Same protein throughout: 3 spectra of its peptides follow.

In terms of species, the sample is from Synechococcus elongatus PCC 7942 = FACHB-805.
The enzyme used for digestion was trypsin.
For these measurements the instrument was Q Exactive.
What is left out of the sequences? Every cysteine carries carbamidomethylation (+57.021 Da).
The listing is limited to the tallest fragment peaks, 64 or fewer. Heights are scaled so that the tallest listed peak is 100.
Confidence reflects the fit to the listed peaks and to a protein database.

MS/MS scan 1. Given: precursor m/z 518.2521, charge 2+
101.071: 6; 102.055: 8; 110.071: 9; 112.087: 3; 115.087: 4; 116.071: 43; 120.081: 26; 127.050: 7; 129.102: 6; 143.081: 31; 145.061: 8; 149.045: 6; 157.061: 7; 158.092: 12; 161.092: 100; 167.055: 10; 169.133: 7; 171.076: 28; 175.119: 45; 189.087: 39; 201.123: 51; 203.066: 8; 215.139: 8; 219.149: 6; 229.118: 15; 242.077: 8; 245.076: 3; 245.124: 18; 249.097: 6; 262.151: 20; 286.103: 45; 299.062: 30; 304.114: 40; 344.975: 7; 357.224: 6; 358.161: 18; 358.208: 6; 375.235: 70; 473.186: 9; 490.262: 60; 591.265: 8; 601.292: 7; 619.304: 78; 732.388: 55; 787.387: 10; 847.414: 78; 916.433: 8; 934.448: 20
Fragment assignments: y1+ = 175.119, y2+ = 262.151, y3+ = 375.235, y4+ = 490.262, y5+ = 619.304, y6+ = 732.388, y7+ = 847.414, y8+ = 934.448, b2+ = 189.087, b3+ = 304.114, y1-NH3+ = 158.092, y2-NH3+ = 245.124, y3-H2O+ = 357.224, y3-NH3+ = 358.208, y5-H2O+ = 601.292, y8-H2O+ = 916.433, b2-H2O+ = 171.076, b3-H2O+ = 286.103, a2+ = 161.092, internal-IS = 201.123, internal-SD = 203.066, internal-DL = 229.118, internal-ED = 245.076, internal-DLE = 358.161, internal-DLED = 473.186, Imm-E = 102.055, Imm-R-NH3 = 112.087
Rank 1: TSDLEDISR - 99%

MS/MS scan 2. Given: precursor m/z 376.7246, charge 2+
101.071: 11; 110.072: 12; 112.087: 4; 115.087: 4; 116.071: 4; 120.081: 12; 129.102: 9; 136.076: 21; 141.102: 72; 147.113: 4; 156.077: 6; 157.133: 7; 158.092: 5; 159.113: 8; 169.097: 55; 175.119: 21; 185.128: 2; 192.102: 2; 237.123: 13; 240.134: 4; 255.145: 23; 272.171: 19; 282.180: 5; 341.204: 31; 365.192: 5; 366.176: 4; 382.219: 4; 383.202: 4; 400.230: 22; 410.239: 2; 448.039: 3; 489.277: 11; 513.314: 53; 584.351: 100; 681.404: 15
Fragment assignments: y1+ = 175.119, y2+ = 272.171, y3+ = 400.230, y4+ = 513.314, y5+ = 584.351, y6+ = 681.404, y6++ = 341.204, b2+ = 169.097, b3+ = 240.134, y1-NH3+ = 158.092, y2-NH3+ = 255.145, y3-H2O+ = 382.219, y3-NH3+ = 383.202, a2+ = 141.102, internal-AI-CO = 157.133, internal-AI = 185.128, internal-PAI = 282.180, internal-PAIQ = 410.239, Imm-Q = 101.071, Imm-R-NH3 = 112.087
Rank 1: APAIQPR - 99%

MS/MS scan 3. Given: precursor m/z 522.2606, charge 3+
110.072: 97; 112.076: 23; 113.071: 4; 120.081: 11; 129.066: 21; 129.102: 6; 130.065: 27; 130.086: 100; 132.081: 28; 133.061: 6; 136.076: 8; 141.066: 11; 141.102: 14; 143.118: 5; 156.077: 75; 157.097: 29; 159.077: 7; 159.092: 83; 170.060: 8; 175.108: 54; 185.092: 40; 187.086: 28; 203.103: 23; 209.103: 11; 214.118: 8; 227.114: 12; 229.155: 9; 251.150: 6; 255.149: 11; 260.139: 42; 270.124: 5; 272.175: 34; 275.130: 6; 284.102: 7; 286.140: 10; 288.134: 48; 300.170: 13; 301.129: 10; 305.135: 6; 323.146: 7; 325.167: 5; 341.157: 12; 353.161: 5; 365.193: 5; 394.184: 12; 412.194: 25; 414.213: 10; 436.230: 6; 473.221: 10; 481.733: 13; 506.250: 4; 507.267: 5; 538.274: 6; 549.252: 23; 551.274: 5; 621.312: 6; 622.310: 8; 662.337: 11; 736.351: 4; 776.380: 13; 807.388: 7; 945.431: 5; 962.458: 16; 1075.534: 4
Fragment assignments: y1+ = 156.077, y2+ = 227.114, y3+ = 341.157, y4+ = 412.194, y5+ = 549.252, y5++ = 275.130, y6+ = 662.337, y7+ = 776.380, y8+ = 962.458, y8++ = 481.733, y9+ = 1075.534, y9++ = 538.274, b2+ = 203.103, y2-H2O+ = 209.103, y3-H2O+ = 323.146, y4-H2O+ = 394.184, y8-NH3+ = 945.431, y8-NH3++ = 473.221, b2-H2O+ = 185.092, b3-H2O+ = 286.140, a2+ = 175.108, internal-LH = 251.150, internal-TW-CO = 260.139, internal-TW-H2O = 270.124, internal-WI-CO = 272.175, internal-TW = 288.134, internal-WI = 300.170, internal-WN = 301.129, internal-NLH = 365.193, internal-IWN = 414.213, internal-NLHA = 436.230, internal-WNLH = 551.274, Imm-H = 110.072, Imm-W = 159.092
Rank 1: TTTWIWNLHANAH - 99%

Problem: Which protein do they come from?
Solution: Photosystem I P700 chlorophyll a apoprotein A1 (psaA, Q31LJ0).

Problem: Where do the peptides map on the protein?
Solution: TTTWIWNLHANAH (44-56), TSDLEDISR (62-70), APAIQPR (722-728).

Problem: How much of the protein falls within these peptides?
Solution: The peptides cover 29 of the 763 residues, i.e. 4%.